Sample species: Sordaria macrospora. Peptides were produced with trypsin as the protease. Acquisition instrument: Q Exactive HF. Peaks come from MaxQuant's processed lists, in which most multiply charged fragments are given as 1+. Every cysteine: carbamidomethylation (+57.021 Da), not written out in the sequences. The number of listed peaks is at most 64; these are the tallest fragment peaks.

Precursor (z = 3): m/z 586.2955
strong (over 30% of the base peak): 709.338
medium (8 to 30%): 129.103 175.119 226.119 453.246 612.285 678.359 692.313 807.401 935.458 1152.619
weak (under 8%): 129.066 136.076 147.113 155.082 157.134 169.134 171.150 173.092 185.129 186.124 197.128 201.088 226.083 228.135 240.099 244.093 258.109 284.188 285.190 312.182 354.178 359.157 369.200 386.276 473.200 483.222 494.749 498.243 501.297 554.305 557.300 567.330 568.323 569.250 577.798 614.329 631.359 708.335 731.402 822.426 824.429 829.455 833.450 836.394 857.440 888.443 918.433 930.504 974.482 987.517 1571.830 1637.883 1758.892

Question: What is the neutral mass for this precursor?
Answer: 1755.865 Da, from (m/z − 1.00728) × 3.

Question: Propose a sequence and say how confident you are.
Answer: VPQQPQEQIPNEGHR
Match confidence: confident

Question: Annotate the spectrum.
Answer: 169.134 [a2] | 175.119 [y1] | 197.128 [b2] | 226.083 [internal-NE-H2O] | 226.119 [internal-PQ] | 240.099 [internal-QE-H2O] | 244.093 [internal-NE] | 258.109 [internal-QE] | 312.182 [y2] | 354.178 [internal-PQQ] | 369.200 [y3] | 453.246 [b4] | 483.222 [internal-QPQE] | 498.243 [y4] | 612.285 [y5] | 678.359 [b6] | 692.313 [y6-NH3] | 708.335 [y12-NH3²⁺] | 709.338 [y6] | 807.401 [b7] | 822.426 [y7] | 918.433 [b8-NH3] | 935.458 [b8]

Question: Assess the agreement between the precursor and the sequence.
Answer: The error is -0.3 ppm, given a calculated m/z of 586.2957.

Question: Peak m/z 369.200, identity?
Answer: The signal at m/z 369.200 is annotated y3: the last 3 residues (GHR), charge 1+.